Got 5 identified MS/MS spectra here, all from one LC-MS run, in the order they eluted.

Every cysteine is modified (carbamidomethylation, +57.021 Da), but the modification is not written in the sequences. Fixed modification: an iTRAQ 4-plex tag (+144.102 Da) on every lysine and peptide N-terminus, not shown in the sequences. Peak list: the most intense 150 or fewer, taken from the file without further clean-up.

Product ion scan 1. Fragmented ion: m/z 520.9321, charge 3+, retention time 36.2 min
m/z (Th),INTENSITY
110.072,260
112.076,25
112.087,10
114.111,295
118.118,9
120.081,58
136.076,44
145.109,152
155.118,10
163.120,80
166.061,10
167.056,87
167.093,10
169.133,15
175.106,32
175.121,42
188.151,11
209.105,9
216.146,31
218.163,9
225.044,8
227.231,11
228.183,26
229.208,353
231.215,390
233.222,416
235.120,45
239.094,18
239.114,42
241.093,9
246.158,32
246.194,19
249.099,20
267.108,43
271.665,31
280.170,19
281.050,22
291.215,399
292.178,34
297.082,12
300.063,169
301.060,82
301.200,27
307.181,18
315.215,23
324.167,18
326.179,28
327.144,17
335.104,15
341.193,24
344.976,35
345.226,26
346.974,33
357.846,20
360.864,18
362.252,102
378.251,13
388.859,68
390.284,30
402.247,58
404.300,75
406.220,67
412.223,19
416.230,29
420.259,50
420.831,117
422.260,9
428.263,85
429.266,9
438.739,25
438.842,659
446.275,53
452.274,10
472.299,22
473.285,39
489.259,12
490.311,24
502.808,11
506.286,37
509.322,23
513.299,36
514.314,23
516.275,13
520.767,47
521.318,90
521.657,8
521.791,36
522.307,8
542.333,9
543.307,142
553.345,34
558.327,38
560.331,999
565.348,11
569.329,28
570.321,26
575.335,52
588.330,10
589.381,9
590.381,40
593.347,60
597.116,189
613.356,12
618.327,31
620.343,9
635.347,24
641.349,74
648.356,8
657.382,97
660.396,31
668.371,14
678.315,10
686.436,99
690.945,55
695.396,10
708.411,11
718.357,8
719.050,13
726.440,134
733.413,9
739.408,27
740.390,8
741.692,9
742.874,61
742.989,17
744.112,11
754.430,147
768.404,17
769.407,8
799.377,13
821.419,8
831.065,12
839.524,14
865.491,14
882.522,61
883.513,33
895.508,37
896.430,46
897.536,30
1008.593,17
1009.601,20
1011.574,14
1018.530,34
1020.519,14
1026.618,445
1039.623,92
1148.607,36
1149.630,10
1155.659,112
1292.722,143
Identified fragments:
| m/z | ion |
|---|---|
| 291.215 | y(1) |
| 420.259 | y(2) |
| 635.347 | y(4) |
| 821.419 | y(6) |
| 246.158 | b(1) |
| 345.226 | b(2) |
| 446.275 | b(3) |
| 593.347 | b(4) |
| 402.247 | y(2)-18 |
| 618.327 | y(4)-17 |
| 428.263 | b(3)-18 |
| 575.335 | b(4)-18 |
| 218.163 | a(1) |
| 565.348 | a(4) |
| 120.081 | imm. F |
| 145.109 | intact tag |
| 114.111 | reporter ion |
| 429.266 | b(3)-18 M+1 |
Possible peptides:
1. TVTFM[Oxidation]GENTEK: highly likely
PTMs: oxidation on M5 | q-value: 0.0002 | Measured neutral mass: 1559.774 Da | Stretches of unproven order: G6-E7, N8-T9

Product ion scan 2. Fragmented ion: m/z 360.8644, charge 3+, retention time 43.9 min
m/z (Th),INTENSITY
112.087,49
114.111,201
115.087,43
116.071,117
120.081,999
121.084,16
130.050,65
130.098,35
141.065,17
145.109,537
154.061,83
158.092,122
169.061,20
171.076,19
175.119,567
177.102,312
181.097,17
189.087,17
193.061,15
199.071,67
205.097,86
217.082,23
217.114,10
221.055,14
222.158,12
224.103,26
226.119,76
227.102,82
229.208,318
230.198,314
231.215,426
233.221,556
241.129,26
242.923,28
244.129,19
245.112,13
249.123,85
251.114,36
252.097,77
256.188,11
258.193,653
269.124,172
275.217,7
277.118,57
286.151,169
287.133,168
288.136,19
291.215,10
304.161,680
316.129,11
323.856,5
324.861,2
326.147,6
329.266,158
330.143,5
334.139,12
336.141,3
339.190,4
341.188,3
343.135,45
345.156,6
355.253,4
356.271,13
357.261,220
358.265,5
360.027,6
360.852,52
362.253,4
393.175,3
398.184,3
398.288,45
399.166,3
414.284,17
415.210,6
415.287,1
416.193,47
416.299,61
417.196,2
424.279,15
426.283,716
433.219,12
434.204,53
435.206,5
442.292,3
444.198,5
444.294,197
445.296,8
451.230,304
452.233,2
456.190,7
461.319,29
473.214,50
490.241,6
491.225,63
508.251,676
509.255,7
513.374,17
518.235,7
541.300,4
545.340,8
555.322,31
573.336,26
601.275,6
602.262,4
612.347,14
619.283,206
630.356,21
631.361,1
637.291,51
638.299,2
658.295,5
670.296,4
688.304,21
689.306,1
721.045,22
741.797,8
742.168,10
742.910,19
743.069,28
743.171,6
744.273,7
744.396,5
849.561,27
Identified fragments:
| m/z | ion |
|---|---|
| 175.119 | y(1) |
| 304.161 | y(2) |
| 451.230 | y(3) |
| 226.119 | y(3)^2 |
| 508.251 | y(4) |
| 637.291 | y(5) |
| 258.193 | b(1) |
| 357.261 | b(2) |
| 444.294 | b(3) |
| 573.336 | b(4) |
| 630.356 | b(5) |
| 158.092 | y(1)-17 |
| 286.151 | y(2)-18 |
| 287.133 | y(2)-17 |
| 433.219 | y(3)-18 |
| 434.204 | y(3)-17 |
| 217.114 | y(3)-18^2 |
| 490.241 | y(4)-18 |
| 491.225 | y(4)-17 |
| 619.283 | y(5)-18 |
| 426.283 | b(3)-18 |
| 555.322 | b(4)-18 |
| 612.347 | b(5)-18 |
| 230.198 | a(1) |
| 329.266 | a(2) |
| 416.299 | a(3) |
| 545.340 | a(4) |
| 177.102 | GF-28 internal |
| 189.087 | SE-28 internal |
| 199.071 | SE-18 internal |
| 205.097 | GF internal |
| 217.082 | SE internal |
| 249.123 | FE-28 internal |
| 277.118 | FE internal |
| 316.129 | EGF-18 internal |
| 334.139 | EGF internal |
| 112.087 | imm. R-17 |
| 120.081 | imm. F |
| 145.109 | intact tag |
| 114.111 | reporter ion |
| 121.084 | imm. F M+1 |
| 288.136 | y(2)-17 M+1 |
| 358.265 | b(2) M+1 |
| 435.206 | y(3)-17 M+1 |
| 445.296 | b(3) M+1 |
| 452.233 | y(3) M+1 |
| 509.255 | y(4) M+1 |
| 631.361 | b(5) M+1 |
| 638.299 | y(5) M+1 |
Possible peptides:
1. LVSEGFER: almost certain
PTMs: only the fixed ones | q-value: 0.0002 | Measured neutral mass: 1079.571 Da | Stretches of unproven order: none

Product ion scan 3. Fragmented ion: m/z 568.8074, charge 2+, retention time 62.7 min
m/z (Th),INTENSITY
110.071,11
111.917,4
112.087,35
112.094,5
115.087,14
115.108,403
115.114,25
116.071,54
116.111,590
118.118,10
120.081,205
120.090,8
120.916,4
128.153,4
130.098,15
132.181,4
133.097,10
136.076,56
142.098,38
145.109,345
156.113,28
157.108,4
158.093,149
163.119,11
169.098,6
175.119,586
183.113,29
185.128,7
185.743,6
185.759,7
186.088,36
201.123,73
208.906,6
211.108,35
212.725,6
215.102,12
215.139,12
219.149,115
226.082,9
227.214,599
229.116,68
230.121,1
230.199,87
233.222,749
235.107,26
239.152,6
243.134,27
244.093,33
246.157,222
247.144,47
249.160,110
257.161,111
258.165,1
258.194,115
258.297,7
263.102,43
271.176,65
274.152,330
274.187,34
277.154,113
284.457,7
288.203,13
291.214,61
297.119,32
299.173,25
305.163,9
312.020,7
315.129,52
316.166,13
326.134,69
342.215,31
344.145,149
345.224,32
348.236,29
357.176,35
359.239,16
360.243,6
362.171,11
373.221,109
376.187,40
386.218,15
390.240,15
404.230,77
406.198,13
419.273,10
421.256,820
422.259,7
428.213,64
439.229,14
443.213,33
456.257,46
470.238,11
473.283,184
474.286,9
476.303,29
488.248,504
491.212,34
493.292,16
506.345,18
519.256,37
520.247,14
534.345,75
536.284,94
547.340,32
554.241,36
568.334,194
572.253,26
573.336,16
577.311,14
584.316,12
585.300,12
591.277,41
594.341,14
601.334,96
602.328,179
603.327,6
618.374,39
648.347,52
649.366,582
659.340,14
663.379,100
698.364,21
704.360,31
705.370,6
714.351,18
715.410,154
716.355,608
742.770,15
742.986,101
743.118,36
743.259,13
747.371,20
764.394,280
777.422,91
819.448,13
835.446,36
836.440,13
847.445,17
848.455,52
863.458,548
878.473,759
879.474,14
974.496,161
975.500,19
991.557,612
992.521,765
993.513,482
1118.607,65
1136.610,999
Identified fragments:
| m/z | ion |
|---|---|
| 175.119 | y(1) |
| 274.187 | y(2) |
| 421.256 | y(3) |
| 536.284 | y(4) |
| 649.366 | y(5) |
| 764.394 | y(6) |
| 863.458 | y(7) |
| 274.152 | b(1) |
| 373.221 | b(2) |
| 488.248 | b(3) |
| 601.334 | b(4) |
| 716.355 | b(5) |
| 157.108 | y(1)-18 |
| 158.093 | y(1)-17 |
| 257.161 | y(2)-17 |
| 404.230 | y(3)-17 |
| 519.256 | y(4)-17 |
| 747.371 | y(6)-17 |
| 470.238 | b(3)-18 |
| 246.157 | a(1) |
| 345.224 | a(2) |
| 573.336 | a(4) |
| 1136.610 | p |
| 344.145 | DLD internal |
| 362.171 | DFV internal |
| 376.187 | LDF internal |
| 443.213 | VDLD internal |
| 491.212 | DLDF internal |
| 112.087 | imm. R-17 |
| 120.081 | imm. F |
| 145.109 | intact tag |
| 115.108 | reporter ion |
| 115.114 | reporter ion |
| 116.111 | reporter ion |
| 258.165 | y(2)-17 M+1 |
| 422.259 | y(3) M+1 |
Possible peptides:
1. EVDLDFVR: almost certain
PTMs: only the fixed ones | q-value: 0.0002 | Measured neutral mass: 1135.600 Da | Stretches of unproven order: none
Probably mixed in: LYIENALR, 2+, precursor 568.33. Ions: y(2) 288.203, y(3) 359.239, y(4) 473.283, b(3) 534.345, y(5) 602.328, b(4) 663.379, y(6) 715.410, b(5) 777.422, y(7) 878.473

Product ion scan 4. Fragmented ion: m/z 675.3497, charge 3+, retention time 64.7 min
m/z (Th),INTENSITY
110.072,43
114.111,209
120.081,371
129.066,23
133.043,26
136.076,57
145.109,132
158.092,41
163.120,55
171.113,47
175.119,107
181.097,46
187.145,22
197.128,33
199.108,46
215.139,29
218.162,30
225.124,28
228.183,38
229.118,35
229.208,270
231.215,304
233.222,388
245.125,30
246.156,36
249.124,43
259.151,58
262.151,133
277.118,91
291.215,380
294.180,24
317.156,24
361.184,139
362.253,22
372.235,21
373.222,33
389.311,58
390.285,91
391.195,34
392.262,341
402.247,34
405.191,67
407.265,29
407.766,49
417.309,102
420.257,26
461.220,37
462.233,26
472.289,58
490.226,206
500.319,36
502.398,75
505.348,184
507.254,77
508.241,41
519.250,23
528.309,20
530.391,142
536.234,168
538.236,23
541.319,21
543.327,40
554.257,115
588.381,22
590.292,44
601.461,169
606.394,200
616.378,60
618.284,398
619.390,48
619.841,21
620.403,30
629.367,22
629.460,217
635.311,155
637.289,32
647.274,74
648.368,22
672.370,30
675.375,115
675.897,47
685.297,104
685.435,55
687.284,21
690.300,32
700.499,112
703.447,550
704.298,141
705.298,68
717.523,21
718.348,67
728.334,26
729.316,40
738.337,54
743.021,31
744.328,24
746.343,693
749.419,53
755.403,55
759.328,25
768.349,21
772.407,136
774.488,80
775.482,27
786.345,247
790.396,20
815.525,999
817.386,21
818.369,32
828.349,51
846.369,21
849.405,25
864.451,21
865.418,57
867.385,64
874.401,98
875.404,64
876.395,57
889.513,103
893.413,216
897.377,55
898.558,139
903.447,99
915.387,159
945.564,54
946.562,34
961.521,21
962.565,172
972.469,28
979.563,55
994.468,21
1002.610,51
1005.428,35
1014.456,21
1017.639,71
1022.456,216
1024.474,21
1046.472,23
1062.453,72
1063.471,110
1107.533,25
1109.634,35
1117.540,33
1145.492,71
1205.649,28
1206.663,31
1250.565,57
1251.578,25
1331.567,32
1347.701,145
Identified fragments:
| m/z | ion |
|---|---|
| 291.215 | y(1) |
| 392.262 | y(2) |
| 505.348 | y(3) |
| 606.394 | y(4) |
| 703.447 | y(5) |
| 774.488 | y(6) |
| 889.513 | y(7) |
| 246.156 | b(1) |
| 361.184 | b(2) |
| 490.226 | b(3) |
| 618.284 | b(4) |
| 746.343 | b(5) |
| 893.413 | b(6) |
| 1022.456 | b(7) |
| 1250.565 | b(9) |
| 588.381 | y(4)-18 |
| 685.435 | y(5)-18 |
| 728.334 | b(5)-18 |
| 729.316 | b(5)-17 |
| 1005.428 | b(7)-17 |
| 218.162 | a(1) |
| 462.233 | a(3) |
| 590.292 | a(4) |
| 718.348 | a(5) |
| 865.418 | a(6) |
| 120.081 | imm. F |
| 145.109 | intact tag |
| 114.111 | reporter ion |
| 1251.578 | b(9) M+1 |
Possible peptides:
1. TDEQQFELDAPTLTK: almost certain
PTMs: only the fixed ones | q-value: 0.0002 | Measured neutral mass: 2023.027 Da | Stretches of unproven order: none
Probably mixed in: KLVADMFETM[Oxidation]YESR, 3+, precursor 675.34. Ions: y(1) 175.119, y(2) 262.151, y(3) 391.195, b(2) 530.391, y(4) 554.257, b(3) 629.460, b(4) 700.499, b(5) 815.525, b(6) 946.562

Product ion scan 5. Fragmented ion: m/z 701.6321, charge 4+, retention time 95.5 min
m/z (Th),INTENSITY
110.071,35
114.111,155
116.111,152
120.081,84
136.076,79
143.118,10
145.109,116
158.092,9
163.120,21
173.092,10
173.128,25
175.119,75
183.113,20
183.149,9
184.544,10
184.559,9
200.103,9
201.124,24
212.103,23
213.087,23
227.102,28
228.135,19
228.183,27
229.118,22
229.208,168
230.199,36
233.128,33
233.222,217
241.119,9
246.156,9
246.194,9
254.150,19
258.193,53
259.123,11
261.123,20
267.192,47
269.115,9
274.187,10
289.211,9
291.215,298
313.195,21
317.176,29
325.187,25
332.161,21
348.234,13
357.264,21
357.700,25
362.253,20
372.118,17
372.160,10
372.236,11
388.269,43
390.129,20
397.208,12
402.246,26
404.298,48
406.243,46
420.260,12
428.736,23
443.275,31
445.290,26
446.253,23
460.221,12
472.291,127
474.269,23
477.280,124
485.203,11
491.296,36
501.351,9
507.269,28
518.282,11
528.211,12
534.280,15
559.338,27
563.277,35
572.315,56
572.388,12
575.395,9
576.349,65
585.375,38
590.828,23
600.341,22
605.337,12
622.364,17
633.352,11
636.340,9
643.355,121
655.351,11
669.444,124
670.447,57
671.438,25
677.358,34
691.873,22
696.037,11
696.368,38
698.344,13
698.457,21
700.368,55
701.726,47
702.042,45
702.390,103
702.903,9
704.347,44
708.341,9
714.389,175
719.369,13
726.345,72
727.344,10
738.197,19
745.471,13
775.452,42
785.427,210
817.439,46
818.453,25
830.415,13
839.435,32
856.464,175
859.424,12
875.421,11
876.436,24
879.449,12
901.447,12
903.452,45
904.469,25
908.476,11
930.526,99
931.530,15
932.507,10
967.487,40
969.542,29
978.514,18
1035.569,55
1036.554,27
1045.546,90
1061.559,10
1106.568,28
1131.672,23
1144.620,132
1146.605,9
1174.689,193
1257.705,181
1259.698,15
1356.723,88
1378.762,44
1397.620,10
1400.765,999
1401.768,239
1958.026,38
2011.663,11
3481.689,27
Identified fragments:
| m/z | ion |
|---|---|
| 291.215 | y(1) |
| 406.243 | y(2) |
| 477.280 | y(3) |
| 576.349 | y(4) |
| 775.452 | y(6) |
| 1035.569 | y(8) |
| 518.282 | y(8)^2 |
| 258.193 | b(1) |
| 372.236 | b(2) |
| 443.275 | b(3) |
| 572.315 | b(4) |
| 643.355 | b(5) |
| 714.389 | b(6) |
| 785.427 | b(7) |
| 856.464 | b(8) |
| 969.542 | b(9) |
| 274.187 | y(1)-17 |
| 1146.605 | y(9)-18 |
| 1036.554 | y(19)-18^2 |
| 696.368 | b(6)-18 |
| 839.435 | b(8)-17 |
| 230.199 | a(1) |
| 332.161 | PYA internal |
| 460.221 | PYAQ internal |
| 136.076 | imm. Y |
| 145.109 | intact tag |
| 114.111 | reporter ion |
| 116.111 | reporter ion |
Possible peptides:
1. LNAEAAAALQTAGITVEPYAQVADK: almost certain
PTMs: only the fixed ones | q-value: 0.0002 | Measured neutral mass: 2802.499 Da | Stretches of unproven order: Q10-E17, P18-Y19, A20-Q21
Probably mixed in: LVDLLTEAVER, 2+, precursor 701.41. Ions: y(1) 175.119, b(2) 357.264, b(3) 472.291, y(4) 474.269, b(4) 585.375, b(5) 698.457, y(7) 817.439, y(8) 930.526, y(10) 1144.620

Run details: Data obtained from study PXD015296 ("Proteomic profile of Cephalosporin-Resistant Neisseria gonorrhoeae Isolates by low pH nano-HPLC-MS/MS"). Species sampled: Neisseria gonorrhoeae. Experimental condition: material: cells; medium: GC agar; time: 20 h growth; extract: whole-cell lysate, tryptic peptides; itraq channels: reference strain ATCC 49226 (114) and three cephalosporin-resistant clinical isolates (115, 116, 117). Peptides were generated by digestion with trypsin. Measurements were performed with Q Exactive as the instrument.